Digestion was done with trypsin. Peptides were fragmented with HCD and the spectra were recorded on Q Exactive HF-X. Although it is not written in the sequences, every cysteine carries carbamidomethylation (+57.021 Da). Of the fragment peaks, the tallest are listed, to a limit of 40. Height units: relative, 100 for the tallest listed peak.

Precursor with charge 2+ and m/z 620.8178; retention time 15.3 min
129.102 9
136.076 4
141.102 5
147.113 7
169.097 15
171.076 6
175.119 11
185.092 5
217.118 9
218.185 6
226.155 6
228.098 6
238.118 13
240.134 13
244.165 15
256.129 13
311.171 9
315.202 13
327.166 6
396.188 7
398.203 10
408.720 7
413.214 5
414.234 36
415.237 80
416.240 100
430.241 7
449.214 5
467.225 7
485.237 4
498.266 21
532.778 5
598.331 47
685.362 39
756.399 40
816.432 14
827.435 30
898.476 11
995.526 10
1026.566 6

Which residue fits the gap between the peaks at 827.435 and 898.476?
A difference of 71.041 is observed; it matches alanine (A), residue mass 71.037.

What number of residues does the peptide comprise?
14 amino acid residues.

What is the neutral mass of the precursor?
In daltons, 1239.621, from (m/z − 1.00728) × 2.

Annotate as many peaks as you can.
175.119 y1 +R, 430.241 y4 +PAS, 598.331 y6 +PA, 685.362 y7 +S, 756.399 y8 +A, 827.435 y9 +A, 898.476 y10 +A, 995.526 y11 +P, 498.266 y11²⁺, 485.237 b6, 413.214 y4-NH3, 532.778 y12-H2O²⁺, 228.098 b3-H2O, 396.188 b5-H2O, 467.225 b6-H2O, 238.118 int SPA-H2O, 240.134 int PAA, 256.129 int SPA, 311.171 int PAAA, 327.166 int SPAA, 398.203 int PAAAS

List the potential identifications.
* ASSPAAASPAPASR: 99%

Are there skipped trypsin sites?
Missed sites: 0.

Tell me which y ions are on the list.
y1, y4, y6, y7, y8, y9, y10 and y11.

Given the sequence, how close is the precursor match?
Error in ppm: +0.2 (calculated m/z 620.8177).

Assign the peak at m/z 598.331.
The peak at m/z 598.331 is the ion y6, which here means the last 6 residues (PAPASR), charge 1+.